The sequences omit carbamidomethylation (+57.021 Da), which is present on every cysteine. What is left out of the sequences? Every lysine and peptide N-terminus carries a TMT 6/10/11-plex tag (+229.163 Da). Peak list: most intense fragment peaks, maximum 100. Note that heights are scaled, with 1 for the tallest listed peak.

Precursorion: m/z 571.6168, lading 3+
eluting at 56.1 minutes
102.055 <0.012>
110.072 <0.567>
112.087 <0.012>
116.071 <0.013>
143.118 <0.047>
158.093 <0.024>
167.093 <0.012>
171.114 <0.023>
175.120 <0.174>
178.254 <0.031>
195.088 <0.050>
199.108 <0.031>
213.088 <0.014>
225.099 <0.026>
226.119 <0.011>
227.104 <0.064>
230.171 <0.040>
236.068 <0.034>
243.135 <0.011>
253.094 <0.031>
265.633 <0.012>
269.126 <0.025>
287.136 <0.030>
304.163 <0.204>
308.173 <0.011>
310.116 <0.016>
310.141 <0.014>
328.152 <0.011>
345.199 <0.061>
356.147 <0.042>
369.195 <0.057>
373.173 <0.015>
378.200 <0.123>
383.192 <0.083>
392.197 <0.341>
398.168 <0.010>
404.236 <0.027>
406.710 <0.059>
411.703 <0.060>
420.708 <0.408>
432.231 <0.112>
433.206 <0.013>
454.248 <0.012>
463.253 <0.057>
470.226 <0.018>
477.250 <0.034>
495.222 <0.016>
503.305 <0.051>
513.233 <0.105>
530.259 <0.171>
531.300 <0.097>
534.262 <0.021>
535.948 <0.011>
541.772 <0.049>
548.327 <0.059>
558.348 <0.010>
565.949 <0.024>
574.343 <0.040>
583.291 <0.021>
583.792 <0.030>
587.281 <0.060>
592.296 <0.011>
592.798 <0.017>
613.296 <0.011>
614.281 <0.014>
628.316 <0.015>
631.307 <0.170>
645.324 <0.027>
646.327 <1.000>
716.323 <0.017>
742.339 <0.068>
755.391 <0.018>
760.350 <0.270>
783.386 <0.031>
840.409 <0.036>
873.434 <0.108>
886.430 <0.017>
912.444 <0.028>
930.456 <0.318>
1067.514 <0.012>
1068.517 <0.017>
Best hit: N[Deamidated]SVDHGIETPEER 99%
Chemical formula: C68[13C]4H114N19[15N]O28 | Precursor mass error: +4.1 ppm | Explained intensity: 87% | Bond coverage: 12 of 12 | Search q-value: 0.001 | Protein: Chemotaxis protein CheA (Dhaf_4155, B8FTS1) | Residues: 459-471 | Protein's organism: Desulfitobacterium hafniense | Neutral mass: 1711.829 Da | Order not fixed by the main ion series: none
Identified fragments:
| m/z | ion |
|---|---|
| 102.06 | imm E |
| 110.07 | imm H |
| 112.09 | imm R-NH3 |
| 143.12 | GI-CO internal |
| 158.09 | y1-NH3 |
| 167.09 | HG-CO internal |
| 171.11 | GI internal |
| 175.12 | y1 |
| 195.09 | HG internal |
| 199.11 | TP internal |
| 225.10 | DH-CO internal |
| 227.10 | PE internal |
| 230.17 | cleaved tag |
| 243.14 | IE internal |
| 253.09 | DH internal |
| 265.63 | y4 2+ |
| 287.14 | y2-NH3 |
| 304.16 | y2 |
| 308.17 | HGI internal |
| 310.12 | DHG internal |
| 310.14 | ETP-H2O internal |
| 328.15 | ETP internal |
| 345.20 | b1 |
| 356.15 | PEE internal |
| 383.19 | b5-H2O 2+ |
| 392.20 | b5 2+ |
| 404.24 | a2 |
| 411.70 | b6-H2O 2+ |
| 420.71 | b6 2+ |
| 432.23 | b2 |
| 433.21 | y3 |
| 477.25 | b7 2+ |
| 503.31 | a3 |
| 513.23 | y4-NH3 |
| 530.26 | y4 |
| 531.30 | b3 |
| 534.26 | y9 2+ |
| 541.77 | b8 2+ |
| 583.29 | b9-H2O 2+ |
| 583.79 | b9-H2O 2+ 13C |
| 592.30 | b9 2+ |
| 613.30 | y5-H2O |
| 614.28 | y5-NH3 |
| 628.32 | b4-H2O |
| 631.31 | y5 |
| 646.33 | b4 |
| 742.34 | y6-H2O |
| 755.39 | a5 |
| 760.35 | y6 |
| 783.39 | b5 |
| 840.41 | b6 |
| 873.43 | y7 |
| 912.44 | y8-H2O |
| 930.46 | y8 |
| 1067.51 | y9 |

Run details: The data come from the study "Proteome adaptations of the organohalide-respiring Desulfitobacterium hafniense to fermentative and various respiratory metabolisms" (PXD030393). Sample organism: Desulfitobacterium hafniense DCB-2. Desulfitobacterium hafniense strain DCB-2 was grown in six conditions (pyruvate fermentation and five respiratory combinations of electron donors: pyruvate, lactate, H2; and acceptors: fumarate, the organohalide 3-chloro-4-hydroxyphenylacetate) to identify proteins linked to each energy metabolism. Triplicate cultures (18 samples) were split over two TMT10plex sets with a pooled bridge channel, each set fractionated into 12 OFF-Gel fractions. Conditions of this sample: strain: DCB-2; material: cells; extract: OFF-Gel peptide fraction; fraction: 01. Digestion enzyme: trypsin. The fragmentation method was HCD, and the measurements were made on Orbitrap Fusion Lumos.